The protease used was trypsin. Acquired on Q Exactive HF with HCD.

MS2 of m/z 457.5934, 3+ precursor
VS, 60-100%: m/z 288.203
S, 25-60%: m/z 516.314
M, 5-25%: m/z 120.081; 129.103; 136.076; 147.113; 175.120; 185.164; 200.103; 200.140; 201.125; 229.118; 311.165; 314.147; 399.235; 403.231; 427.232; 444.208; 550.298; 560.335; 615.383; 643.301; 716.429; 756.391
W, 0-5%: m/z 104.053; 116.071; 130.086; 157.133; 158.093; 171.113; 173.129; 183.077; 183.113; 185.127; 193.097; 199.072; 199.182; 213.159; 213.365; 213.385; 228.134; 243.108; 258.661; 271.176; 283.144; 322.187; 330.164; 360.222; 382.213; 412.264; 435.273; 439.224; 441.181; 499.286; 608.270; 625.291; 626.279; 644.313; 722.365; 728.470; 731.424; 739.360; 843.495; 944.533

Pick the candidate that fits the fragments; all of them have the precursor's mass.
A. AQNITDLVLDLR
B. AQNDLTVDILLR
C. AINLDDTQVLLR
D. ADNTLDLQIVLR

AQNITDLVLDLR, option A. The number of matched b and y ions is 14 for A, 6 for B, 3 for C and 2 for D.

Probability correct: 99%
Marked peaks: 175.120 [y(1)], 288.203 [y(2)], 403.231 [y(3)], 516.314 [y(4)], 258.661 [y(4) 2+], 615.383 [y(5)], 728.470 [y(6)], 843.495 [y(7)], 944.533 [y(8)], 200.103 [b(2)], 314.147 [b(3)], 427.232 [b(4)], 643.301 [b(6)], 756.391 [b(7)], 158.093 [y(1)-NH3], 271.176 [y(2)-NH3], 499.286 [y(4)-NH3], 183.077 [b(2)-NH3], 625.291 [b(6)-H2O], 626.279 [b(6)-NH3], 739.360 [b(7)-NH3], 399.235 [a(4)], 185.164 [int. LV-CO], 200.140 [int. NI-CO], 201.125 [int. DL-CO], 213.159 [int. LV], 228.134 [int. NI], 229.118 [int. DL], 243.108 [int. QN], 330.164 [int. ITD], 444.208 [int. NITD]